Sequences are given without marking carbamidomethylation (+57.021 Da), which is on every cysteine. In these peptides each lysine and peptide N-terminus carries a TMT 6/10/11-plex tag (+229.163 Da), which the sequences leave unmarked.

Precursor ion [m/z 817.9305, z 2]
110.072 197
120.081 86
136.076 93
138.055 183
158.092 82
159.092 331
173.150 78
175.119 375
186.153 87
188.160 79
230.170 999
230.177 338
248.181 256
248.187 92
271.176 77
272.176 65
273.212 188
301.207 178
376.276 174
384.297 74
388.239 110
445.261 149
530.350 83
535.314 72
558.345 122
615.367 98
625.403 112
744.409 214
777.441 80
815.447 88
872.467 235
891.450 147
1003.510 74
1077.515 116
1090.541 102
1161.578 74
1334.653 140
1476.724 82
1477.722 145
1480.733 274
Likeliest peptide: ASGLGEAGMSAWLR
ID confidence: firm
Elemental formula: C68[13C]4H116N19[15N]O21S
Theoretical neutral mass: 1633.8449 Da
Error: +0.9 ppm
Matched intensity: 61%
Bond coverage: 12 of 13
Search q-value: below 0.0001
Protein: Phosphatidylinositol 3,4,5-trisphosphate 5-phosphatase 2 (INPPL1, O15357)
Precursor neutral mass: 1633.846 Da
Order taken from the database: W12-L13
Peak labels: 230.170 is whole tag, 175.119 is y1, 159.092 is immonium W, 872.467 is b8, 744.409 is b6, 273.212 is a1, 301.207 is b1, 445.261 is b3, 891.450 is y8, 1334.653 is y13, 558.345 is b4, 1077.515 is y10, 388.239 is b2, 1090.541 is b10, 615.367 is b5, 815.447 is b7, 530.350 is a4, 158.092 is y1-NH3, 271.176 is y2-NH3, 1161.578 is b11, 1003.510 is b9

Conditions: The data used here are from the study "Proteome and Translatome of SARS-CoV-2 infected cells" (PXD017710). Sample origin: Homo sapiens. The digesting enzyme was trypsin. How were the spectra acquired? On Q Exactive HF, using HCD.